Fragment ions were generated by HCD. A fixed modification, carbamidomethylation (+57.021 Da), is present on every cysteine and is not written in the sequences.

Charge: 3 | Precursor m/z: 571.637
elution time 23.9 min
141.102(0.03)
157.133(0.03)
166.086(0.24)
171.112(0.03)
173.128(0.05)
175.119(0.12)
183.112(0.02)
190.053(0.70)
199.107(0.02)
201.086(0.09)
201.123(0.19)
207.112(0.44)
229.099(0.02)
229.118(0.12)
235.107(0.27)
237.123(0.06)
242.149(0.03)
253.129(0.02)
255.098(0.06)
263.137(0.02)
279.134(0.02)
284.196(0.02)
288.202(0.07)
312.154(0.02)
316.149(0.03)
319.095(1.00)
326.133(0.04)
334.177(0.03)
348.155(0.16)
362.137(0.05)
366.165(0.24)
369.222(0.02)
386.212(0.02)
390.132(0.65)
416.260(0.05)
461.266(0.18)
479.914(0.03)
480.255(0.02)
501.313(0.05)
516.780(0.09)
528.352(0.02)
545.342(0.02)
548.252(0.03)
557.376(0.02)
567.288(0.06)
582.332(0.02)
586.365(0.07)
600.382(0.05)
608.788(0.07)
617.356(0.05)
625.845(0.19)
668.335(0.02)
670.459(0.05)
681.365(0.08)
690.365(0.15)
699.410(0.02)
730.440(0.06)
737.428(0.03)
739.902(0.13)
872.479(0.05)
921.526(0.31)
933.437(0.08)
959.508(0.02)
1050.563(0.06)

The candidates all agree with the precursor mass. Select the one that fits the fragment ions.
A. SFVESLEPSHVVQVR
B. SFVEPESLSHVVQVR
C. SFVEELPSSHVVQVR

Answer: A
Matched ions (b and y): 13 for A, 10 for B and 10 for C.

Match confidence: 99%
Peaks accounted for: y1 at 175.119, y4 at 501.313, y5 at 600.382, y6^2 at 369.222, y8 at 921.526, y8^2 at 461.266, y9 at 1050.563, y10^2 at 582.332, y11^2 at 625.845, y12^2 at 690.365, y13^2 at 739.902, b2 at 235.107, b3 at 334.177, y9-H2O^2 at 516.780, y12-H2O^2 at 681.365, b10-H2O^2 at 548.252, a2 at 207.112, internal VES at 316.149